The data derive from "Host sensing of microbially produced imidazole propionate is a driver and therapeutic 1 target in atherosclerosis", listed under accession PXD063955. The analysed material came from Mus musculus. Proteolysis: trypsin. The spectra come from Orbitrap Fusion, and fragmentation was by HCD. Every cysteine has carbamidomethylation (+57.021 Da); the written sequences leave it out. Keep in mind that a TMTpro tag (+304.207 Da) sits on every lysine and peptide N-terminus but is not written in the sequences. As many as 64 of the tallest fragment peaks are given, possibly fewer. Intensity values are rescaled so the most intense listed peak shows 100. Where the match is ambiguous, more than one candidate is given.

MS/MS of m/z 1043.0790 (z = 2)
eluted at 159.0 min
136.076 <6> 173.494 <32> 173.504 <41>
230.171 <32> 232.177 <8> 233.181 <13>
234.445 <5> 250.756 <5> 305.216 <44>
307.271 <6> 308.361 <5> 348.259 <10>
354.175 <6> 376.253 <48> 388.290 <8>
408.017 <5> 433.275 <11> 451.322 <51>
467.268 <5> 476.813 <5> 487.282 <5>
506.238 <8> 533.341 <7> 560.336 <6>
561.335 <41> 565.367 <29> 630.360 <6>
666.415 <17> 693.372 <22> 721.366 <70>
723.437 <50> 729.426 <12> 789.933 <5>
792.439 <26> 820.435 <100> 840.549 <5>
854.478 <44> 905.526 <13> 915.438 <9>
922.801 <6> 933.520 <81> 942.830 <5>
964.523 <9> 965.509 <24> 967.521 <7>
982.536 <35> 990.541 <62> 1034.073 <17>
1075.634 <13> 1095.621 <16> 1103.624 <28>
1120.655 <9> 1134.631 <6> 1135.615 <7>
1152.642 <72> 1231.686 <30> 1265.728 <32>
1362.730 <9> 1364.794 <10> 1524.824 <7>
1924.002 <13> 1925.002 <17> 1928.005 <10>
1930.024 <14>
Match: AGQCVIGLQMGTNK
ID confidence: very strong
Modified residues: only the fixed ones
Calculated mass: 2084.1368 Da
Precursor mass error: +3.2 ppm
Protein: Calponin-2 (Cnn2, Q08093)
Location: 161-174
Observed mass: 2084.143 Da
Residues the ladder does not order: none
Interpreted peaks:
451.322  y1
565.367  y2
666.415  y3
723.437  y4
854.478  y5
982.536  y6
1095.621  y7
1152.642  y8
1265.728  y9
1364.794  y10
1524.824  y11
376.253  b1
433.275  b2
561.335  b3
721.366  b4
820.435  b5
933.520  b6
990.541  b7
1103.624  b8
1231.686  b9
1362.730  b10
964.523  y6-H2O
965.509  y6-NH3
1134.631  y8-H2O
1135.615  y8-NH3
348.259  a1
533.341  a3
693.372  a4
792.439  a5
905.526  a6
1075.634  a8
1034.073  precursor-H2O++
305.216  tag ion